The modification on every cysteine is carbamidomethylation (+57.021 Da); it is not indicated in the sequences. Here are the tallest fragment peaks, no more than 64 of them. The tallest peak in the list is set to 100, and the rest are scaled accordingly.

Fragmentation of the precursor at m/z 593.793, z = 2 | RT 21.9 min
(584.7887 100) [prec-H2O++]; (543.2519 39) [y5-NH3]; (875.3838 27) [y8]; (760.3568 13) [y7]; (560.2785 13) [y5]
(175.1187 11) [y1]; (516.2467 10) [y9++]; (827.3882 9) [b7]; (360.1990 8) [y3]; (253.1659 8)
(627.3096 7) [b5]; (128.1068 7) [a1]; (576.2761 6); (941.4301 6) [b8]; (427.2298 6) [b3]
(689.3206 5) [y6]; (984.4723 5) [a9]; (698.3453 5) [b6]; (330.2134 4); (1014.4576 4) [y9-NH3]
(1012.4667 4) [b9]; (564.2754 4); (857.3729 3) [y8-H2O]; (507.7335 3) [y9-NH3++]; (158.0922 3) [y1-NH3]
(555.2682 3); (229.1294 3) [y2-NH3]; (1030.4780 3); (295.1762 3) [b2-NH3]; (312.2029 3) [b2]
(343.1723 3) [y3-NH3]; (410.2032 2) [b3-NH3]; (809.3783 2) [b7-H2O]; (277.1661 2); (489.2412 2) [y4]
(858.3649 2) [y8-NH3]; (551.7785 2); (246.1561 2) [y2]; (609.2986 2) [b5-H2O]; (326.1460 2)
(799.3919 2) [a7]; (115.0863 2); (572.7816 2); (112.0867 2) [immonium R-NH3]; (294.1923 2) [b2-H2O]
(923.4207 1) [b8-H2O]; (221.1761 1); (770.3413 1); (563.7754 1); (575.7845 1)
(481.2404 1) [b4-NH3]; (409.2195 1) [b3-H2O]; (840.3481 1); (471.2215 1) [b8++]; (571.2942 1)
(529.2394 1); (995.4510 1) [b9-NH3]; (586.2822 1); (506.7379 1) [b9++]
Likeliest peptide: (ac)-LRDAEAENAR 90%
Modified residues: acetylation on the N-terminus
Matched intensity: 87%
Cleavages seen: 9 of 9
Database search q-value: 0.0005
Order taken from the database: none

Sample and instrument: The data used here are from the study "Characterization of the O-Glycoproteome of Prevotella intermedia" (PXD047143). The sample was sourced from Prevotella intermedia ATCC 25611 = DSM 20706. Recorded for this sample: strain: ATCC 25611. Protease: trypsin. Note that the instrument was Orbitrap Fusion Lumos.